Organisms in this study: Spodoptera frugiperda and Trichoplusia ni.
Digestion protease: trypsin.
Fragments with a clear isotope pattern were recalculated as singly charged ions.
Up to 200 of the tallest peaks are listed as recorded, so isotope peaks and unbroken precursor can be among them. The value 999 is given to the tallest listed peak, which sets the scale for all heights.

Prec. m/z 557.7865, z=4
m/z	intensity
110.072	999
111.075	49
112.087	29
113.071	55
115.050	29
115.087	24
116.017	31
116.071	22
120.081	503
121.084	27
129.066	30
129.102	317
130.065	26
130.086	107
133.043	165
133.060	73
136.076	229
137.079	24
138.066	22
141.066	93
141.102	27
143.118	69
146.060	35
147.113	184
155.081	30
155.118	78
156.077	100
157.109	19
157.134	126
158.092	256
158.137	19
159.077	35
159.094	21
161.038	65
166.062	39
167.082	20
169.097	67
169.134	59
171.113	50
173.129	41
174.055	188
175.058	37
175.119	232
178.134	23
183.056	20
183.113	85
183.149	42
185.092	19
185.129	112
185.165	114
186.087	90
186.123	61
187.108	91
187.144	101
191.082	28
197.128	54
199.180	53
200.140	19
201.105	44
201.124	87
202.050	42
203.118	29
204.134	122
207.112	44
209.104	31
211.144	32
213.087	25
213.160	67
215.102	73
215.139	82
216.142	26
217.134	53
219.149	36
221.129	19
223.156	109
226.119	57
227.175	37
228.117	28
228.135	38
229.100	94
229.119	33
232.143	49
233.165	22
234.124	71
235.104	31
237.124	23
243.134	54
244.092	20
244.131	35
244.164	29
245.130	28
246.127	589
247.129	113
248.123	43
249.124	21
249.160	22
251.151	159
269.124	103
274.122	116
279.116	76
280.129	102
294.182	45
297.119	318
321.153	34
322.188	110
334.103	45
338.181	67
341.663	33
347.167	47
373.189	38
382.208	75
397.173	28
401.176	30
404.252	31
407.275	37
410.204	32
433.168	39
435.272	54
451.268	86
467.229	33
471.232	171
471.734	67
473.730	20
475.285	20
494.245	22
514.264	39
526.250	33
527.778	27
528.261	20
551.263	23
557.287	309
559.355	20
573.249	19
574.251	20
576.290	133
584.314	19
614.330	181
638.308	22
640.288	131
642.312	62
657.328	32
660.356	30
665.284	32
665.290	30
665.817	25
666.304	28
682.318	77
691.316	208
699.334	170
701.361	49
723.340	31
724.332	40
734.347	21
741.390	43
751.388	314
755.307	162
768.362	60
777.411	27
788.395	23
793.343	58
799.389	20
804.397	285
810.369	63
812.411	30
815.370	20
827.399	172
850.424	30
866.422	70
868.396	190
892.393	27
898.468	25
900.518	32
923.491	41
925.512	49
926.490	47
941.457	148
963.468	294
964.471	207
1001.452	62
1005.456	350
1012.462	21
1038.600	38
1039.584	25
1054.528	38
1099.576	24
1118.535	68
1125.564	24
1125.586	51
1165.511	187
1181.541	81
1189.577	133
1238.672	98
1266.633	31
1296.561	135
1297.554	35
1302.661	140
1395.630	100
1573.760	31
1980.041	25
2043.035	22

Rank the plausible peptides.
NALREDQVIALHIDNGFM(ox)R (confidence 0.99)

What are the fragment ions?
immonium H: 110.072
immonium H iso1: 111.075
immonium R-NH3: 112.087
immonium F: 120.081
immonium F iso1: 121.084
y1-H2O: 157.109
a2: 158.092
a2 iso1: 159.094
y1: 175.119
b2: 186.087
b4^2+: 228.135
int. ALH: 322.188
b6-NH3^2+: 341.663
int. RED: 401.176
int. IALH: 435.272
int. LRED: 514.264
y4: 526.250
y9-NH3^2+: 551.263
y5-CH4SO: 576.290
b5: 584.314
y5: 640.288
b6-NH3: 682.318
y6-CH4SO: 691.316
b6: 699.334
y12^2+: 701.361
y6: 755.307
y7-CH4SO: 804.397
b7-NH3: 810.369
b7: 827.399
y7: 868.396
y8-CH4SO: 941.457
y8: 1005.456
y9: 1118.535
y10: 1189.577
y11: 1302.661
y17: 2043.035